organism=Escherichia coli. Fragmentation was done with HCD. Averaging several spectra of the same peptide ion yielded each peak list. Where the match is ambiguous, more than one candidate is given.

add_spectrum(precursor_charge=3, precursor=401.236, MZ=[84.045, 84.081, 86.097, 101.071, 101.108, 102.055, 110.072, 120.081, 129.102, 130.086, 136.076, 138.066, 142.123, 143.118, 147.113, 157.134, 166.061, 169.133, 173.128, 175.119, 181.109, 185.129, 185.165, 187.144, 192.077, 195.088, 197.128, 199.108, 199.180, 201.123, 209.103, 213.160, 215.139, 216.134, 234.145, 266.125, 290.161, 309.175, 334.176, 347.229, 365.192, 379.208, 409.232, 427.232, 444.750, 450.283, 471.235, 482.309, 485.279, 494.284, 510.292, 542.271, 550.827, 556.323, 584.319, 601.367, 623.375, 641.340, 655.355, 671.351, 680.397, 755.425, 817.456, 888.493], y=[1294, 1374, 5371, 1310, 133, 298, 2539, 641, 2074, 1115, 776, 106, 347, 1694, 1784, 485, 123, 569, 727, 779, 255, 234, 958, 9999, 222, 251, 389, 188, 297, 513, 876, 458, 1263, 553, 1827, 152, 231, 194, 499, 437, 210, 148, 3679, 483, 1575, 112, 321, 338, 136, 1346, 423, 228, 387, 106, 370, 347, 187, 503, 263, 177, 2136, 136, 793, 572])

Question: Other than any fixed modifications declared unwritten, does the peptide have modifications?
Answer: Nope.

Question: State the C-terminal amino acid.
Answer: Lysine, K.

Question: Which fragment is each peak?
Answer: y1 +K = 147.113 | y2 +S = 234.145 | y3 +L = 347.229 | y4 +Y = 510.292 | y5 +L = 623.375 | y6 +G = 680.397 | y7 +H = 817.456 | y7^2 = 409.232 | y8 +A = 888.493 | y8^2 = 444.750 | y9^2 +V = 494.284 | y10^2 +L = 550.827 | b2 +TL = 215.139 | y1-H2O = 129.102 | y1-NH3 = 130.086 | y2-H2O = 216.134 | y9-H2O^2 = 485.279 | b2-H2O = 197.128 | a2 = 187.144 | internal LS-CO = 173.128 | internal AH-CO = 181.109 | internal LV-CO = 185.165 | internal HG = 195.088 | internal LS = 201.123 | internal AH = 209.103 | internal LV = 213.160 | internal AHG = 266.125 | internal GLY = 334.176 | internal VAHG = 365.192 | internal AHGL = 379.208 | internal HGLY = 471.235 | imm. K-NH3 = 84.081 | imm. L/I = 86.097 | imm. K = 101.108 | imm. H = 110.072 | imm. Y = 136.076

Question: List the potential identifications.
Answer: TLVAHGLYLSK (firm, 99%)

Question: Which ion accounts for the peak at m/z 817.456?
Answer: The ion y7 accounts for m/z 817.456: the last 7 residues (HGLYLSK), charge 1+.